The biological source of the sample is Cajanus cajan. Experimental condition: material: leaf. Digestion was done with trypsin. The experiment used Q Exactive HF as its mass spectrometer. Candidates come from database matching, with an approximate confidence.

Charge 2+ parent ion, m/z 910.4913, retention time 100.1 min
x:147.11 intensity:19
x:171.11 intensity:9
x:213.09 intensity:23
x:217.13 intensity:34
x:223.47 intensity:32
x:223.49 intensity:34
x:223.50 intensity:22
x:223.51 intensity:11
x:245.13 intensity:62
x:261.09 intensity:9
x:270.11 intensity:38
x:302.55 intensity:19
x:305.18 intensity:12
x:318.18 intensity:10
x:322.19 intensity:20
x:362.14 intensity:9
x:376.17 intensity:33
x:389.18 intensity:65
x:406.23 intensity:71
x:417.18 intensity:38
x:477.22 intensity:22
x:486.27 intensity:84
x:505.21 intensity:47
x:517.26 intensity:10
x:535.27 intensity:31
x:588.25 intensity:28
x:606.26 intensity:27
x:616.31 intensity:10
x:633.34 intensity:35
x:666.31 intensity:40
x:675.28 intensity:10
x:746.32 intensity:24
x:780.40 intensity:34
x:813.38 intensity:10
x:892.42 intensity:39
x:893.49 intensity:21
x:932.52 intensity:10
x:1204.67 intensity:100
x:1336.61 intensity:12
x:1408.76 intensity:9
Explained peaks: 147.11 (y1), 270.11 (int. PDG), 318.18 (y3), 417.18 (int. PDGF), 486.27 (y5), 616.31 (b6), 633.34 (y6), 780.40 (y7), 893.49 (y8), 1204.67 (y11), 1408.76 (y13)
Top candidate: AKPDGFPTLLFFPAGNK
Probability: 99%
Not ruled out: none found
PTMs: none
Chemical formula: C88H130N20O22
Monoisotopic mass: 1818.9669 Da
Share of listed intensity explained: 34%
Cleavages seen: 8 of 16
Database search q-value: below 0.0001
Neutral mass: 1818.968 Da
Order taken from the database: A1-D4, G5-F6, P7-L9, P13-A14, G15-N16